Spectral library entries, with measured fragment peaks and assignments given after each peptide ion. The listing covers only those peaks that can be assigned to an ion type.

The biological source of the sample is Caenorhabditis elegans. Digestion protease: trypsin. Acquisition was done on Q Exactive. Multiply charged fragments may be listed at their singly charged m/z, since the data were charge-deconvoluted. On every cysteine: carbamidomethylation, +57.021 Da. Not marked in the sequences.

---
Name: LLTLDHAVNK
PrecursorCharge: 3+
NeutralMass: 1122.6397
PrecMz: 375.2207
peak_list:
- {mz: 147.113, intensity: 1.000, ion: "y1"}
- {mz: 489.276, intensity: 0.849, ion: "b9 2+"}
- {mz: 199.181, intensity: 0.600, ion: "a2"}
- {mz: 342.178, intensity: 0.392, ion: "y6 2+"}
- {mz: 683.344, intensity: 0.334, ion: "y6"}
- {mz: 324.131, intensity: 0.282, ion: "DHA internal"}
- {mz: 261.156, intensity: 0.209, ion: "y2"}
- {mz: 449.242, intensity: 0.189, ion: "y8 2+"}
- {mz: 568.321, intensity: 0.163, ion: "y5"}
- {mz: 423.198, intensity: 0.139, ion: "DHAV internal"}
- {mz: 398.718, intensity: 0.090, ion: "y7 2+"}
- {mz: 431.261, intensity: 0.090, ion: "y4"}
- {mz: 227.175, intensity: 0.070, ion: "b2"}
- {mz: 284.663, intensity: 0.065, ion: "y5 2+"}
- {mz: 437.213, intensity: 0.059, ion: "LDHA internal"}
- {mz: 285.157, intensity: 0.053, ion: "AVN internal"}
Estimated confidence: 99%

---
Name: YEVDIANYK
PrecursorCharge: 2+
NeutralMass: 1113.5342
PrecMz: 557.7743
peak_list:
- {mz: 265.118, intensity: 1.000, ion: "a2"}
- {mz: 293.112, intensity: 0.635, ion: "b2"}
- {mz: 822.435, intensity: 0.562, ion: "y7"}
- {mz: 723.365, intensity: 0.321, ion: "y6"}
- {mz: 608.338, intensity: 0.286, ion: "y5"}
- {mz: 495.255, intensity: 0.281, ion: "y4"}
- {mz: 424.220, intensity: 0.091, ion: "y3"}
- {mz: 951.470, intensity: 0.090, ion: "y8"}
- {mz: 310.175, intensity: 0.079, ion: "y2"}
- {mz: 147.113, intensity: 0.062, ion: "y1"}
- {mz: 549.265, intensity: 0.053, ion: "prec-NH3 2+"}
- {mz: 201.122, intensity: 0.045, ion: "EV-CO internal"}
- {mz: 229.119, intensity: 0.037, ion: "EV internal"}
- {mz: 407.192, intensity: 0.037, ion: "y3-NH3"}
- {mz: 478.223, intensity: 0.035, ion: "y4-NH3"}
Estimated confidence: 99%